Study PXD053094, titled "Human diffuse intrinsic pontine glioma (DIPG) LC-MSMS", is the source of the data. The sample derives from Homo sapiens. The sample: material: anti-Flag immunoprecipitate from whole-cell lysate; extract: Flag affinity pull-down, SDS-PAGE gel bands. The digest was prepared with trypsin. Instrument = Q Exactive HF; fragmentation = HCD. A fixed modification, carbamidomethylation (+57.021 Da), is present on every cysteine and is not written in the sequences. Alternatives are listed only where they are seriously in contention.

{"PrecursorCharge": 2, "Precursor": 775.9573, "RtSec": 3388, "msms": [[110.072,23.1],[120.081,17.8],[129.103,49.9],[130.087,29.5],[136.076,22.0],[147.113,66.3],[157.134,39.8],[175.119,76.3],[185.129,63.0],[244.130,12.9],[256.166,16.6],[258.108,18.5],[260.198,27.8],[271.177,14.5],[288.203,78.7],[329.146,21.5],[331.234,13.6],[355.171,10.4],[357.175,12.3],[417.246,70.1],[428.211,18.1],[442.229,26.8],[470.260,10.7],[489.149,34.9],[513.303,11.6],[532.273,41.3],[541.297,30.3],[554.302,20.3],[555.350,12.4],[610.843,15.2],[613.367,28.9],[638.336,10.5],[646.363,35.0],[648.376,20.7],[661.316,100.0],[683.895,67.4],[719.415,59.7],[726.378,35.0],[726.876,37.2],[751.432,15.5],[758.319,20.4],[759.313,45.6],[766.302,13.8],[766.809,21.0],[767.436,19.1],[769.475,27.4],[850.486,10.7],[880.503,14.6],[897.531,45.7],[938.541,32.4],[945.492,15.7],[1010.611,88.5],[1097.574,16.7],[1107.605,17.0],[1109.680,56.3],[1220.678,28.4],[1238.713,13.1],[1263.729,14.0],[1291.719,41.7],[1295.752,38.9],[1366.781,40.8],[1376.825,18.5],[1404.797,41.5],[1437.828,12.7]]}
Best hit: IAAGEVIQRPANAIK, 99%
Mods: none
Chemical formula: C68H119N21O20
Share of listed intensity explained: 59%
From protein: DNA mismatch repair protein Mlh1 (MLH1, P40692)
Location: 19-33
Protein's organism: Homo sapiens
Observed mass: 1549.900 Da
Order not fixed by the main ion series: P10-N12
Ion assignments:
1010.611,y9
683.895,y13(2+)
147.113,y1
185.129,b2
719.415,y14(2+)
1109.680,y10
129.103,y1-H2O
897.531,y8
1291.719,b13
1404.797,b14
1366.781,y13
157.134,a2
1295.752,y12
646.363,b13(2+)
938.541,b9
541.297,b6
130.087,y1-NH3
613.367,y6
1220.678,b12
260.198,y2
769.475,y7
442.229,b5
329.146,internal AAGE
648.376,y12(2+)
767.436,prec-NH3(2+)
258.108,internal AGE
256.166,b3
610.843,b12(2+)
880.503,y8-NH3
331.234,y3
1238.713,y11
1437.828,y14
555.350,y10(2+)
357.175,internal AGEV
513.303,a6
470.260,internal EVIQ